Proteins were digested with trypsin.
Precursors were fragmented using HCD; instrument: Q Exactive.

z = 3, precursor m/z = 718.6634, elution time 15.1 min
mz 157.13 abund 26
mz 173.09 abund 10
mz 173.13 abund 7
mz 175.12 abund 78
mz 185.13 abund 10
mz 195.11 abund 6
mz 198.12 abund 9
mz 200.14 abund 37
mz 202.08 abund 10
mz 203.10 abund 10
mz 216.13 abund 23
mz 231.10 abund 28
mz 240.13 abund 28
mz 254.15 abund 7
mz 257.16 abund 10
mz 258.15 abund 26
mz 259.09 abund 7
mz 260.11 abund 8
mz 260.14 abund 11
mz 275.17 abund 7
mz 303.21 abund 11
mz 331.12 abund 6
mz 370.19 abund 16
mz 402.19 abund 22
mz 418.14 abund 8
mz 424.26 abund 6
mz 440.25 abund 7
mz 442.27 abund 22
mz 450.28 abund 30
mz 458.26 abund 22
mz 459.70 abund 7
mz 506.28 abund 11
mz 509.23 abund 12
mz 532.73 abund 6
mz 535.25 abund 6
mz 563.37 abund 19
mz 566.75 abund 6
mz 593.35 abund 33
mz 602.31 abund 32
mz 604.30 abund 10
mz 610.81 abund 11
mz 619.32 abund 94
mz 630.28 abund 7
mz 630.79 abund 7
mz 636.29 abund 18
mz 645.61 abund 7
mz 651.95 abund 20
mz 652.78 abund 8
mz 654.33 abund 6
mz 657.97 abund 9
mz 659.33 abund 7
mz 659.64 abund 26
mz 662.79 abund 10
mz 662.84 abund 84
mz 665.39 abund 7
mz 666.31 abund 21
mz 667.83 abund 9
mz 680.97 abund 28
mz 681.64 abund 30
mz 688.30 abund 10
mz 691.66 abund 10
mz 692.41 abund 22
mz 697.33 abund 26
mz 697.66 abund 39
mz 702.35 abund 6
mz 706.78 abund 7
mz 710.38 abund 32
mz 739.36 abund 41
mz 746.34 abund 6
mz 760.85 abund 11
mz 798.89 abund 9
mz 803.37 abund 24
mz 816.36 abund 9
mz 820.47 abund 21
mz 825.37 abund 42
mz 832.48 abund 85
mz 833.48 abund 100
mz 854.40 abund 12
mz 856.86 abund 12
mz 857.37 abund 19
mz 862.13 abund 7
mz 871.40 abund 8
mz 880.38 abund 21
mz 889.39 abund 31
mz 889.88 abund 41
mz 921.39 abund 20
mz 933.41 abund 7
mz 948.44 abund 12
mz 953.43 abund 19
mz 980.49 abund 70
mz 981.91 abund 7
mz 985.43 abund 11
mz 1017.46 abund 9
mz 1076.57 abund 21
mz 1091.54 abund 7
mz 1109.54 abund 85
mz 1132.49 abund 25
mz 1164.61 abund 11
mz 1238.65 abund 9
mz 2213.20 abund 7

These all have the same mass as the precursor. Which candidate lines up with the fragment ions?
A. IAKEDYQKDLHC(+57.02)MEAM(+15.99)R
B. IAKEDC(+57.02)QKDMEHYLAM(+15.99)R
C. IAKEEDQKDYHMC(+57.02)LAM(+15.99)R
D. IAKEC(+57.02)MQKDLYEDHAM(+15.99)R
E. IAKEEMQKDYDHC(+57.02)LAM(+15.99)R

E: IAKEEMQKDYDHC(+57.02)LAM(+15.99)R. Matched ions (b and y): 7 for A, 7 for B, 8 for C, 6 for D and 13 for E.

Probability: 99%
Peak annotations: y_1 175.12, y_6-CH4SO 739.36, prec-CH4SO 3+ iso1 697.66, y_5-CH4SO 602.31, y_14-CH4SO 2+ 889.39, y_16 3+ 680.97, prec-CH4SO 3+ 697.33, a_2 157.13, y_9-CH4SO 1132.49, y_6 803.37, b_4 442.27, y_6 2+ 402.19, y_5 666.31, y_14 2+ 921.39, y_13 2+ iso1 857.37, y_15-CH4SO 2+ 953.43, y_6-CH4SO 2+ 370.19, y_13 2+ 856.86, y_7-CH4SO 854.40, y_4 506.28, y_15 2+ 985.43, b_2 185.13, y_10 2+ 662.79, y_8-CH4SO 1017.46, y_10-CH4SO 2+ 630.79, b_16-NH3 2+ 981.91, y_7 2+ 459.70, b_4-H2O 424.26, y_8-NH3 2+ 532.73, b_6 702.35